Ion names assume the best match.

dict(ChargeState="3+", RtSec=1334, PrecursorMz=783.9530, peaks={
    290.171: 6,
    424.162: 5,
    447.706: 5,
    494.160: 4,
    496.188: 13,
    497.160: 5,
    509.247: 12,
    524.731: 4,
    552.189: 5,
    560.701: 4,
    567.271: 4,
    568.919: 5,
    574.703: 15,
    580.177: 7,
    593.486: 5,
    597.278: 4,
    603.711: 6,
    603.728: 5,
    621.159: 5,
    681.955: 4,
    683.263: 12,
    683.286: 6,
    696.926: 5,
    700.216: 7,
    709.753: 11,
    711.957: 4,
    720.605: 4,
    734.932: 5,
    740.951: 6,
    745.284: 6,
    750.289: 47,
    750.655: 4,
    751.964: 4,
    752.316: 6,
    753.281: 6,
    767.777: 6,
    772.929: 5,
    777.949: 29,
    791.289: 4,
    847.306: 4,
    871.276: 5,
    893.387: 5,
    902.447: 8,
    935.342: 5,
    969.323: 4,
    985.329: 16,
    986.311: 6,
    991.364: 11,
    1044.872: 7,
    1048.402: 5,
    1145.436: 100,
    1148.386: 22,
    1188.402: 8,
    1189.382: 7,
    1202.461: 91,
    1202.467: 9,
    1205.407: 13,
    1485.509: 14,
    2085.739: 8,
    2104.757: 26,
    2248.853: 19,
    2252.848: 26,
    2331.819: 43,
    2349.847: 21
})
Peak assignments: 424.162 [y9^2], 496.188 [y11^2], 509.247 [y5], 683.263 [y15^2], 700.216 [b6], 777.949 [precursor-H2O^3], 847.306 [y9], 871.276 [b9], 893.387 [y11-H3PO4], 985.329 [b10], 991.364 [y11], 1145.436 [y13], 1148.386 [b11], 1202.461 [y14], 1205.407 [b12], 1485.509 [b16-H2O], 2104.757 [y23], 2349.847 [precursor]
Rank 1: NMGGPY[Phospho]GGGNYGPGGSGGS[Phospho]GGYGGR (prob. 85%); alternatively anything else (prob. 15%)
Mass error: +2.7 ppm; Explained intensity: 52%; Backbone bonds with an ion: 9 of 24; Organism: Homo sapiens; Precursor neutral mass: 2348.837 Da

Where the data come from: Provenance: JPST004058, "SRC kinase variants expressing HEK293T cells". In terms of species, the sample is from Homo sapiens. Recorded for this sample: strain: HEK293T; material: cell lysate; extract: TiO2 phosphopeptide enrichment. The digesting enzyme was trypsin.